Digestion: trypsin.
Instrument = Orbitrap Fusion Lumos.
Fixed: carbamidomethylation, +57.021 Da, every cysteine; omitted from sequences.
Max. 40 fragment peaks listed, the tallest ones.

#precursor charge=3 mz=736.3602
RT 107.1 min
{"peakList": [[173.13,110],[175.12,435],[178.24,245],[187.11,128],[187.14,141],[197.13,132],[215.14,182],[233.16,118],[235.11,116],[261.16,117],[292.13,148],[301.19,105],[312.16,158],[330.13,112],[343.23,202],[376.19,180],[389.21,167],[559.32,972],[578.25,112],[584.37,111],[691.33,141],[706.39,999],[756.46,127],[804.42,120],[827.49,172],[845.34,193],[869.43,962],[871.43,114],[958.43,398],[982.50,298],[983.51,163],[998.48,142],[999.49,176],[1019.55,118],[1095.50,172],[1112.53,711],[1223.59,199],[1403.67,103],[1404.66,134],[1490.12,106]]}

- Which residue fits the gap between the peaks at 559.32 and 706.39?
  A difference of 147.07 is observed; it matches phenylalanine (F), residue mass 147.07.

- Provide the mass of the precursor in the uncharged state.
  2206.059 Da, from (m/z − 1.00728) × 3.

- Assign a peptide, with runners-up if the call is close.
  ITDVDFIYQNEYFGIVDR (0.99)

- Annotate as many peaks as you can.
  {"y1": 175.12, "y3": 389.21, "y5": 559.32, "y6": 706.39, "y9": 1112.53, "b2": 215.14, "b6": 691.33, "b7": 804.42, "y9-NH3": 1095.50, "b2-H2O": 197.13, "b3-H2O": 312.16, "a2": 187.14, "internal FI-CO": 233.16, "internal FI": 261.16, "internal YQ": 292.13, "internal DVD": 330.13, "internal DFI": 376.19}
Another precursor seems to contribute: VLHENFEIVEGIATAIQPVK (3+), giving y3 343.23, y7 756.46, y8 827.49, b8 982.50